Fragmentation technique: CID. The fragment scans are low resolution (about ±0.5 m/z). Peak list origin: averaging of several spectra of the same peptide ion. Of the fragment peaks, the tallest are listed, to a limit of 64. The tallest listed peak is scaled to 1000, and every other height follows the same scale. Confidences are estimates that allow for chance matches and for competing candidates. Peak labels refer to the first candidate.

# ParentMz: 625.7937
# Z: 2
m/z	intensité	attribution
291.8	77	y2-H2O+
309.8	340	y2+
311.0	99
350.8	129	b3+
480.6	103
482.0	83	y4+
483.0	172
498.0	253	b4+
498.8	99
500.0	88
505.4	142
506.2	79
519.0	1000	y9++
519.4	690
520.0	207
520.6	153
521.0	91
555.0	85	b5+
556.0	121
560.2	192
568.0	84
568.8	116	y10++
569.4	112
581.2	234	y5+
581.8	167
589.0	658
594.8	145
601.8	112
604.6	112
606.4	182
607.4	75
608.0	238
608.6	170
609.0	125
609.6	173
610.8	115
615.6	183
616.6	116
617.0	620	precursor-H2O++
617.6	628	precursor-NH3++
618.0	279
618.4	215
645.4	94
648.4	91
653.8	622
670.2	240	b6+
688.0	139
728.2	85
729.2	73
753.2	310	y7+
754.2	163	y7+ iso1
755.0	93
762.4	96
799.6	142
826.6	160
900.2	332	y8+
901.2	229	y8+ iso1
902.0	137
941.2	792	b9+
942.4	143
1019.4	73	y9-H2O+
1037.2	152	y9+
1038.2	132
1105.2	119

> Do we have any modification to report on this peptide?
No modification to report.

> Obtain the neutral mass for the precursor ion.
M = (m/z − 1.00728) × 2 = 1249.573 Da.

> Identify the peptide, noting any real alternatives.
NVHFGDVGDYK
Conf.: confident

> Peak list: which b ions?
b3, b4, b5, b6 and b9.

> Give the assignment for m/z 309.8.
That's y2+ at m/z 309.8, in other words the last 2 residues (YK), charge 1+.